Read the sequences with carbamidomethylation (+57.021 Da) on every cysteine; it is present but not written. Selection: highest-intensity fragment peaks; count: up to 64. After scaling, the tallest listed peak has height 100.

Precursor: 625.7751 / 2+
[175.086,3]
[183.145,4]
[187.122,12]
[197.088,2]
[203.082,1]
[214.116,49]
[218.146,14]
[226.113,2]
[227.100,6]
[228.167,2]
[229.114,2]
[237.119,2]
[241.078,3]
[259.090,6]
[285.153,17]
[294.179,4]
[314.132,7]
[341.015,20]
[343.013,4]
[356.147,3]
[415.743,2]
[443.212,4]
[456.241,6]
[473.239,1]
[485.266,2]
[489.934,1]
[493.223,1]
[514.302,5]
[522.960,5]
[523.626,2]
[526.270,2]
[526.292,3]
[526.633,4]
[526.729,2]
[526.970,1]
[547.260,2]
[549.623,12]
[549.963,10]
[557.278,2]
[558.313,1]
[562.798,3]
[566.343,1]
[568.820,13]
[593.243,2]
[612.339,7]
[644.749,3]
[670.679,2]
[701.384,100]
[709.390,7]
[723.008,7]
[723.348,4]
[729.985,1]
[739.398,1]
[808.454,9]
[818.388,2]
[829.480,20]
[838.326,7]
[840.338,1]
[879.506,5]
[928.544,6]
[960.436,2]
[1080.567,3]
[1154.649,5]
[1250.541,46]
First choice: AMPLNMDEDSK
Estimated confidence: very likely
Theoretical neutral mass: 1249.5319 Da
Precursor error: +3.0 ppm
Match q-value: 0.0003
Protein match: CDC48 family ATPase of the AAA+ class (CPM_1373, A0A1N5VHI1)
Location: 375-385
Measured neutral mass: 1249.536 Da
Stretches of unproven order: A1-M2, P3-L4, N5-M6, D7-K11
Ions assigned:
b2 203.082
y5 593.243
y7 838.326
p 1250.541

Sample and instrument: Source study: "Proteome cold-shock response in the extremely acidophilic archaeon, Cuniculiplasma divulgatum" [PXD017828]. This sample is of Cuniculiplasma divulgatum origin. Sample conditions: strain: S5 (JCM 30642T); material: cells; medium: modified DSMZ medium 88. The digest was prepared with trypsin.